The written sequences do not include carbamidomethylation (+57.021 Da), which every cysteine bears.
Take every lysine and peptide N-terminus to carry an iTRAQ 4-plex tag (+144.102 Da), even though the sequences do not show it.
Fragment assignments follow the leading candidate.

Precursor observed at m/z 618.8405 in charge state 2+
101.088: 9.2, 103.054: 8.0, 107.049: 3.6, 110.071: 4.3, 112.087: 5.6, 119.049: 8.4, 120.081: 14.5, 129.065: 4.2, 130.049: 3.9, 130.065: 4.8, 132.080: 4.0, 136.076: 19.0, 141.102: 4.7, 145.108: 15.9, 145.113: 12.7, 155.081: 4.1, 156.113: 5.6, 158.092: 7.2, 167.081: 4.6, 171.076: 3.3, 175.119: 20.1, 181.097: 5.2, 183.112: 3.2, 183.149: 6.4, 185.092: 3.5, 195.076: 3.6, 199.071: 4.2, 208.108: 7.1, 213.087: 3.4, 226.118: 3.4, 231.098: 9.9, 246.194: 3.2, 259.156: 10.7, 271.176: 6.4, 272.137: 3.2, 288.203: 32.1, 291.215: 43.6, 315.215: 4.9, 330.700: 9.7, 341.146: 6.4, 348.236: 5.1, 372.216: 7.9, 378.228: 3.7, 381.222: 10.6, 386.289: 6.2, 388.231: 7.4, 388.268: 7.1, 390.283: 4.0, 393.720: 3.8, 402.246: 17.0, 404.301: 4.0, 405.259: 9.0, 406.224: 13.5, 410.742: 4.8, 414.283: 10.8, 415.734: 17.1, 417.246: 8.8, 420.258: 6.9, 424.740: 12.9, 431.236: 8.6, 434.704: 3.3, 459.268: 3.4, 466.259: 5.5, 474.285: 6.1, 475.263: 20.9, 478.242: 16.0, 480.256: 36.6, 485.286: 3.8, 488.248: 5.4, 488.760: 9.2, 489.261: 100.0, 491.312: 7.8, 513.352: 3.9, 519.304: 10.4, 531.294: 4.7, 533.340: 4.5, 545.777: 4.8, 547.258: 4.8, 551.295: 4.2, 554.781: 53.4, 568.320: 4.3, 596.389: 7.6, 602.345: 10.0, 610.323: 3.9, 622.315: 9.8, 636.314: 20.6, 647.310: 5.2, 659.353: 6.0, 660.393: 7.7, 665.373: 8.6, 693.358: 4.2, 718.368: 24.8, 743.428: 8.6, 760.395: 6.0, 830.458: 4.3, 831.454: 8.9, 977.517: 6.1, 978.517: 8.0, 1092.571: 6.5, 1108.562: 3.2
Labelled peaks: y2 = 288.203, y6 = 718.368, y1 = 175.119, intact tag = 145.108, immonium F = 120.081, b2 = 406.224, b1 = 259.156, b3 = 519.304, b4-18 = 602.345, y7 = 831.454, y3 = 417.246, y8 = 978.517, a3 = 491.312, y1-17 = 158.092, y2-17 = 271.176, immonium R-17 = 112.087, precursor-17^2+ = 610.323, a2 = 378.228
Peptide: NFITAEELR
Estimated probability: 0.99
Other candidates: none in contention
Molecular formula: C52[13C]3H89N14[15N]O17
Monoisotopic mass: 1235.6632 Da
Precursor mass error: +2.6 ppm
Intensity explained: 22%
Protein: Alpha-actinin-4 (ACTN4, O43707)
Precursor neutral mass: 1235.666 Da
Order not fixed by the main ion series: T4-E6

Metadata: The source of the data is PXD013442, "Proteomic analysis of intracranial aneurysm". Species: Homo sapiens. Protein cleavage by trypsin. The spectra come from LTQ Orbitrap, and fragmentation was by HCD.